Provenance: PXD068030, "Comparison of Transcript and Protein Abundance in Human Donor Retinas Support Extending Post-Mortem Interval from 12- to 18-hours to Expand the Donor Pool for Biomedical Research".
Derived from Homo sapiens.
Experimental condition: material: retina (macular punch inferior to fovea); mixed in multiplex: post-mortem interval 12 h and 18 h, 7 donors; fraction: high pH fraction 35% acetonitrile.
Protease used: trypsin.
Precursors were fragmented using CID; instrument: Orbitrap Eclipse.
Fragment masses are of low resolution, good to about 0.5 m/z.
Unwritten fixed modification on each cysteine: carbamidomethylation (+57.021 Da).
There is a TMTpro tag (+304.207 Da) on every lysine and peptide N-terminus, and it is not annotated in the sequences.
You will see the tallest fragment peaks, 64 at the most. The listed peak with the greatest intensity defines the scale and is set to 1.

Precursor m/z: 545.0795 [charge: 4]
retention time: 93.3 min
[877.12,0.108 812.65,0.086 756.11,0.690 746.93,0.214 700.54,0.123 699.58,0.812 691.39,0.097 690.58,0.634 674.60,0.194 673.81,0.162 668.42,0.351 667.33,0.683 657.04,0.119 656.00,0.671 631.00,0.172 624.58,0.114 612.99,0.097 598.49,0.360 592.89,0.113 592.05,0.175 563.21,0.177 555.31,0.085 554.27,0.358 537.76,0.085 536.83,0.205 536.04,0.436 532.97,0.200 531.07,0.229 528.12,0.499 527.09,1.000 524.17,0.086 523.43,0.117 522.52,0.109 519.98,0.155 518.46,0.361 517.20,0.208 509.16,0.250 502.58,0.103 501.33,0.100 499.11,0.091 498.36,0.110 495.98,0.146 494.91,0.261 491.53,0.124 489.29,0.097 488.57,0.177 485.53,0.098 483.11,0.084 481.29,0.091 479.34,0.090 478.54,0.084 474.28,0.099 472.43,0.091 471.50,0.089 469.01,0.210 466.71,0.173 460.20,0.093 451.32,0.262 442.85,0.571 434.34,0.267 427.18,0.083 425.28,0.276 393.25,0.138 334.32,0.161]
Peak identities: 425.28 (y3); 434.34 (y7(2+)); 442.85 (b2(2+)); 491.53 (b3(2+) or y8(2+)); 554.27 (y4); 555.31 (y4 13C); 656.00 (b6(2+)); 667.33 (y5); 668.42 (y5 13C); 690.58 (b7-H2O(2+)); 699.58 (b7(2+)); 756.11 (b8(2+)); 812.65 (b9(2+)); 877.12 (b10(2+))
Rank 1: FKPTIDSIIEHLR, probability 99%
PTMs: only the fixed ones | Error: +1.1 ppm | Bond coverage: 6 of 12 | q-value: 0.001 | Protein match: Heat shock 70 kDa protein 12A (HSPA12A, O43301) | Measured neutral mass: 2176.289 Da | Specificity: one end was not made by the enzyme | Residues the ladder does not order: F1-K2, P3-D6, H11-R13